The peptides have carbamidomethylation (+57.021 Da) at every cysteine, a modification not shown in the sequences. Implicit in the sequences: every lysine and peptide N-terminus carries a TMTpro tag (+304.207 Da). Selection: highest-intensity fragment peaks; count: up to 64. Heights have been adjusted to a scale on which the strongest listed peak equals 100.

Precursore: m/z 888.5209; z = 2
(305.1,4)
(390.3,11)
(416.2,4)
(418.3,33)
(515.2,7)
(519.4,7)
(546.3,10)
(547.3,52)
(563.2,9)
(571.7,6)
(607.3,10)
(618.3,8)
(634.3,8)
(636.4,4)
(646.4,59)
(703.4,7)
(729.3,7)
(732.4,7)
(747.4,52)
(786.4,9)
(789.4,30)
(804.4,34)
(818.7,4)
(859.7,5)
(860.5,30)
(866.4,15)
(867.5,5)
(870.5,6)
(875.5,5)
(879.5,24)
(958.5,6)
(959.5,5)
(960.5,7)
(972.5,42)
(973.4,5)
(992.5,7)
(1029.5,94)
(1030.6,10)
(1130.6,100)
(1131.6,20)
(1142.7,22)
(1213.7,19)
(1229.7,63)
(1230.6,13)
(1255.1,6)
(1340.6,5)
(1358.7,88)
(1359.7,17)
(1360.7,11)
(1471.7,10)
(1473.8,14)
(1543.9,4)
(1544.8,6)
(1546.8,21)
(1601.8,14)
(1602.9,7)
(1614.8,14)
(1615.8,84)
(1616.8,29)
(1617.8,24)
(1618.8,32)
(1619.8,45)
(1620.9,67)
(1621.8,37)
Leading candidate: LEVTGPGALAFLQR, 99%
PTMs: only the fixed ones
Precursor error: +0.4 ppm
Share of listed intensity explained: 61%
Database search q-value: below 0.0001
Protein: Dimethylglycine oxidase (KY5_1140, A0A291Q3R3)
Organism: Streptomyces formicae
Measured neutral mass: 1775.027 Da
Order not fixed by the main ion series: A8-L9
Marked peaks:
mz,ion
416.2,y3
563.2,y4
634.3,y5
875.5,y8
972.5,y9
1029.5,y10
515.2,y10^2
1130.6,y11
1229.7,y12
1358.7,y13
418.3,b1
547.3,b2
646.4,b3
804.4,b5
958.5,b7
1142.7,b9
1213.7,b10
1473.8,b12
1601.8,b13
546.3,y4-NH3
1340.6,y13-H2O
786.4,b5-H2O
390.3,a1
519.4,a2
618.3,a3
747.4,y6 or b4
879.5,prec-H2O^2
973.4,y9 13C
1030.6,y10 13C
1131.6,y11 13C
1230.6,y12 13C
1359.7,y13 13C
1602.9,b13 13C

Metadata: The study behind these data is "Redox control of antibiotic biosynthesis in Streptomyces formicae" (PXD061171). Taxonomy: Streptomyces formicae. Conditions of this sample: material: whole-cell biomass; medium: SFM agar; time: 5 days growth. The digest was prepared with trypsin. Precursors were fragmented using CID; instrument: Orbitrap Eclipse. Fragment tolerance: 0.5 m/z.